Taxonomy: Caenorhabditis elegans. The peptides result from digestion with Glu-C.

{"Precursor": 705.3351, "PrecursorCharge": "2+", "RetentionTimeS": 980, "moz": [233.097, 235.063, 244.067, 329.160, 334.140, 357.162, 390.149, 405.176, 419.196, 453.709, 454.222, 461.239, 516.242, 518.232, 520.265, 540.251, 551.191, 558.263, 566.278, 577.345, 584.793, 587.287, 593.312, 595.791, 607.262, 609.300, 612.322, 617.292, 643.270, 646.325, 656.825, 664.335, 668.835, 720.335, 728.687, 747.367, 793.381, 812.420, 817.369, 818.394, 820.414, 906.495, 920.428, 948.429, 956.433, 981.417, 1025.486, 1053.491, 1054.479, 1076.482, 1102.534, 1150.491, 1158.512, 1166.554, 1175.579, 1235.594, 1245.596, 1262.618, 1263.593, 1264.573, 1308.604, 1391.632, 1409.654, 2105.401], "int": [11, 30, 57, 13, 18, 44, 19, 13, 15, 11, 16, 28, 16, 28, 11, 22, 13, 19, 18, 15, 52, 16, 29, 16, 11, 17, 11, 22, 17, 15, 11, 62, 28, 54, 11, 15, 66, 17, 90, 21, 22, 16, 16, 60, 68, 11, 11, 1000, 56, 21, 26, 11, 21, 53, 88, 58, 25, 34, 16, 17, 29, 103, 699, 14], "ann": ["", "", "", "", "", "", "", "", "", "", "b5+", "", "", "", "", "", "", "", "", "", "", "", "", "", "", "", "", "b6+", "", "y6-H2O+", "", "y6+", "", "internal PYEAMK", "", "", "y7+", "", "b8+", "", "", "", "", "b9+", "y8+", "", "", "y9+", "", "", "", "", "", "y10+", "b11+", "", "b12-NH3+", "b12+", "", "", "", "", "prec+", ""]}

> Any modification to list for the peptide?
None to report.

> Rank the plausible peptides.
GGELPYEAMKVSE
How sure: confident

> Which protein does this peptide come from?
Protein unc-87 (unc-87, P37806), residues 502 to 514.

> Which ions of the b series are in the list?
b5, b6, b8, b9, b11 and b12.

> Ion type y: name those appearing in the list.
y6, y7, y8, y9 and y10.

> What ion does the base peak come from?
The peak at m/z 1053.491 belongs to y9+, i.e. the last 9 residues (PYEAMKVSE), charge 1+.